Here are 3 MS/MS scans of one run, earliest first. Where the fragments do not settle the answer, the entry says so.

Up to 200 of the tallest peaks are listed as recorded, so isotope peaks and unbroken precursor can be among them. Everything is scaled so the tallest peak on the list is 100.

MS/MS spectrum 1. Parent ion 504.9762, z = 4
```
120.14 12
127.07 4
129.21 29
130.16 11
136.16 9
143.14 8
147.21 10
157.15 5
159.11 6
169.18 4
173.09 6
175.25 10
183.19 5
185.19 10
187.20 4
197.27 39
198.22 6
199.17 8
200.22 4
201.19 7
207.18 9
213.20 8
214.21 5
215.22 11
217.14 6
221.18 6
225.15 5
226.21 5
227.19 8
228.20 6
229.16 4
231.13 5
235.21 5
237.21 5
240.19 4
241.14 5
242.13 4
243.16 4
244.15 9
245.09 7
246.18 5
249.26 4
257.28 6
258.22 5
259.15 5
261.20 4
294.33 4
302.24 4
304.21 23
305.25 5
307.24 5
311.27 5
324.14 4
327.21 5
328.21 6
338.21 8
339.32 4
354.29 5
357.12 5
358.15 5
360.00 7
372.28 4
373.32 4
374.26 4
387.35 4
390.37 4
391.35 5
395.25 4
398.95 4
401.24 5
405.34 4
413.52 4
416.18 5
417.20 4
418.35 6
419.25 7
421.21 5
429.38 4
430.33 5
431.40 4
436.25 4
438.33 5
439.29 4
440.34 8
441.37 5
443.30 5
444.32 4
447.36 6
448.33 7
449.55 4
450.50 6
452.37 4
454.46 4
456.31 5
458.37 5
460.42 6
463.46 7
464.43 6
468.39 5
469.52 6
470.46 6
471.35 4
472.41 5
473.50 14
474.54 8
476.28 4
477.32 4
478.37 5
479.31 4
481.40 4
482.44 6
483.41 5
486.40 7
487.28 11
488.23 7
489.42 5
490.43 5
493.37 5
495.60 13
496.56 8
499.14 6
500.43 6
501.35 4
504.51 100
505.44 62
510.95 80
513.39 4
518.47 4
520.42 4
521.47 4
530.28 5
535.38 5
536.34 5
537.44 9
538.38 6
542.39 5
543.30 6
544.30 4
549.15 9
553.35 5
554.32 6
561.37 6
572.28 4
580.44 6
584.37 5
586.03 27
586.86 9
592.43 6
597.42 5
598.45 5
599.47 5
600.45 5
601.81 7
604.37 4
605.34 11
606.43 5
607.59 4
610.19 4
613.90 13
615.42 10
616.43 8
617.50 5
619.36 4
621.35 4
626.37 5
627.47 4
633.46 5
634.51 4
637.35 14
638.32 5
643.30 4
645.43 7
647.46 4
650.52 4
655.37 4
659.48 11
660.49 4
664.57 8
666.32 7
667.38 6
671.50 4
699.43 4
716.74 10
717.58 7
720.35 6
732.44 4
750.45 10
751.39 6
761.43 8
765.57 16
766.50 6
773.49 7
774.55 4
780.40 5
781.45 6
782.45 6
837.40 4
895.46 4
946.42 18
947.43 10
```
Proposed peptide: EIEDPDDKKPEDWDER as its M+1 isotope (0.99)
Mods: none; Stretches of unproven order: E1-E3, P10-E11
Peak labels: 175.25 is y1 +R, 304.21 is y2 +E, 419.25 is y3 +D, 605.34 is y4 +W, 720.35 is y5 +D, 946.42 is y7 +PE, 601.81 is y9 2+ +KK, 659.48 is y10 2+ +D, 716.74 is y11 2+ +D, 765.57 is y12 2+ +P, 510.95 is y12 3+, 372.28 is b3 +EIE, 487.28 is b4 +D, 699.43 is b6 +PD, 215.22 is a2, 159.11 is immonium W, 606.43 is y4 M+1, 947.43 is y7 M+1

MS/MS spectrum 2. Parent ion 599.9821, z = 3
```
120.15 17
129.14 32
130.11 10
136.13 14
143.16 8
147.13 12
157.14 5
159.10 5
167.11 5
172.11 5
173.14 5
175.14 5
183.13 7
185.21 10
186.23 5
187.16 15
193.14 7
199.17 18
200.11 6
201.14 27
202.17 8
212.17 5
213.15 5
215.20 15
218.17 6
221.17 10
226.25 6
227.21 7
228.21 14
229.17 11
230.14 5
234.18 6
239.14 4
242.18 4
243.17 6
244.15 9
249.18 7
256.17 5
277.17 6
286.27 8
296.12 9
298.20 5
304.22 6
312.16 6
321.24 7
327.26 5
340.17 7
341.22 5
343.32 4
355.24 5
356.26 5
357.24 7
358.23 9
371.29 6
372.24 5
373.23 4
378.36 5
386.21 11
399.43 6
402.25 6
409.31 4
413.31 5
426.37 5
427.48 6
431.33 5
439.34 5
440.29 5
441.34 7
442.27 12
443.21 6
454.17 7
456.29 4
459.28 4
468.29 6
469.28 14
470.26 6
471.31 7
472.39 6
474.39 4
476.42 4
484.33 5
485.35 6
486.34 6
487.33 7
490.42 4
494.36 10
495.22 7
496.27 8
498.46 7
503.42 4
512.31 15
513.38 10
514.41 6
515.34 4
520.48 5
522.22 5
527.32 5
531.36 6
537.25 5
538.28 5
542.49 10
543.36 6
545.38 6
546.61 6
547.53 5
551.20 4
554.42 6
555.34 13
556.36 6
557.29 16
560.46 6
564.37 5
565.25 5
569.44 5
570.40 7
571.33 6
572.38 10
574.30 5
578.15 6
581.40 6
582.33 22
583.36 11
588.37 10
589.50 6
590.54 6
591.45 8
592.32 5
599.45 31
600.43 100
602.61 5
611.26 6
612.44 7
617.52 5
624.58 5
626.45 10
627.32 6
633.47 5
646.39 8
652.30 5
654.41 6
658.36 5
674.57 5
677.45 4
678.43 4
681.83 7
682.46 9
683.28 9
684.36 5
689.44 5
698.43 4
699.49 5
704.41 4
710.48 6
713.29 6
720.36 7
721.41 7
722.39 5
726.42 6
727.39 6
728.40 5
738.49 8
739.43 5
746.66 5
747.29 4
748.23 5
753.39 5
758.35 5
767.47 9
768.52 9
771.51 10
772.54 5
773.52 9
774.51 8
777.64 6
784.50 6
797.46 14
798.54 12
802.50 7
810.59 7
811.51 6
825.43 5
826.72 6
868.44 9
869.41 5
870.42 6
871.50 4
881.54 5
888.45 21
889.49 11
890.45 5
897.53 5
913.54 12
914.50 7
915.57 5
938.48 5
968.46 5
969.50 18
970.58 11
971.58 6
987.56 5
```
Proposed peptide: (cam)-VVDALGNAIDGQGPISSK (0.55); or VVD(cam)ALGNAIDGQGPISSK (0.20)
Localization is not certain.
Peak labels for the leading candidate: 147.13 is y1 +K, 234.18 is y2 +S, 321.24 is y3 +S, 531.36 is y5 +PI, 588.37 is y6 +G, 773.52 is y8 +GQ, 888.45 is y9 +D, 157.14 is b1 +(cam)-V, 256.17 is b2 +V, 371.29 is b3 +D, 442.27 is b4 +A, 555.34 is b5 +L, 612.44 is b6 +G, 726.42 is b7 +N, 797.46 is b8 +A, 228.21 is a2, 129.14 is a1 or y1-H2O, 556.36 is b5 M+1, 889.49 is y9 M+1

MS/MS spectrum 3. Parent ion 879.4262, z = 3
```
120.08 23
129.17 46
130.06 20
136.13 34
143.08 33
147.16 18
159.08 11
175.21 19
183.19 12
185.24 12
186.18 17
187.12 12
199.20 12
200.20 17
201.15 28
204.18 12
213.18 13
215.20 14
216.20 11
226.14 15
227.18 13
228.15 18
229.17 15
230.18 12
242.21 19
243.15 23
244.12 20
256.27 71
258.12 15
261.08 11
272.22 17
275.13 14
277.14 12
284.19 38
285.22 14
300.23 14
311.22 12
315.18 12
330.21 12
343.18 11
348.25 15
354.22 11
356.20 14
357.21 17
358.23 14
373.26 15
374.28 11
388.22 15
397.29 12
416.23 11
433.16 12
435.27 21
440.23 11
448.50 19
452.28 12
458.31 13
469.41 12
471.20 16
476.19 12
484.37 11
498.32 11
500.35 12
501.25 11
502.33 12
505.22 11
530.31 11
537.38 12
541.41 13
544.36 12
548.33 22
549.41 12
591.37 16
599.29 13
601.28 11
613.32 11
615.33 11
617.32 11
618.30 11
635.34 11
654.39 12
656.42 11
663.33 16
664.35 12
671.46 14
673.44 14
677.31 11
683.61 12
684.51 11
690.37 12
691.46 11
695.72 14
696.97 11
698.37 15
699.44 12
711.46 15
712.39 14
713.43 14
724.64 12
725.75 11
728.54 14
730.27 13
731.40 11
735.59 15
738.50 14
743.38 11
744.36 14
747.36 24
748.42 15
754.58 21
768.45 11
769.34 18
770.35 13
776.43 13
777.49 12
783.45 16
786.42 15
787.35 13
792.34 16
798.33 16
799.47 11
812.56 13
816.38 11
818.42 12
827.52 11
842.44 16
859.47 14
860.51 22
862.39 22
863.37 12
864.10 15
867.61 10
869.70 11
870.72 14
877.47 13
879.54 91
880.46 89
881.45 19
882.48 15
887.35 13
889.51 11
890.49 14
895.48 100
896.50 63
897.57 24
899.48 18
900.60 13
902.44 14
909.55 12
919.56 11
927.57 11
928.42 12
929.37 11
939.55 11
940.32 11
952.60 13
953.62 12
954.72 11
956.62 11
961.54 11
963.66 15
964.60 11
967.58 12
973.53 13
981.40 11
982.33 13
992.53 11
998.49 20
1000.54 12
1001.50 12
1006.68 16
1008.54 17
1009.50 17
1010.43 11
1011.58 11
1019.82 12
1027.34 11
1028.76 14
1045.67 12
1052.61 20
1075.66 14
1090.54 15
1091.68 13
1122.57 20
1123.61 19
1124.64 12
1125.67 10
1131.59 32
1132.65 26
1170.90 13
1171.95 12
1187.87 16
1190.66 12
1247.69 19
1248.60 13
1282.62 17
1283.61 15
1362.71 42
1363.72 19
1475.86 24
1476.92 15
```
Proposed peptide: EVANEGDALVAGNIC(cam)NLPSYLSGGSK as its M+1 isotope (0.98)
Mods: carbamidomethylation on C15; Stretches of unproven order: E1-A3, N4-A8, A11-I14, G23-S25
Peak labels: 147.16 is y1 +K, 348.25 is y4 +GGS, 435.27 is y5 +S, 548.33 is y6 +L, 711.46 is y7 +Y, 798.33 is y8 +S, 895.48 is y9 +P, 1008.54 is y10 +L, 1122.57 is y11 +N, 1282.62 is y12 +C(cam), 300.23 is b3 +EVA, 786.42 is b8, 899.48 is b9 +L, 998.49 is b10 +V, 919.56 is b18 2+, 129.17 is y1-H2O, 201.15 is a2, 698.37 is y13 2+ or b7-NH3, 136.13 is immonium Y, 799.47 is y8 M+1, 896.50 is y9 M+1, 900.60 is b9 M+1, 1283.61 is y12 M+1

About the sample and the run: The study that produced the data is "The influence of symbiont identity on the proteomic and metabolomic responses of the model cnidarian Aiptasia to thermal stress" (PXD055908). The sample was sourced from Exaiptasia diaphana. The sample: material: host tissue fraction (symbionts removed). Proteolysis was carried out with trypsin. Spectra from Orbitrap Fusion Lumos, fragmentation method HCD. Low-resolution MS/MS; allow 0.5 m/z on fragment masses.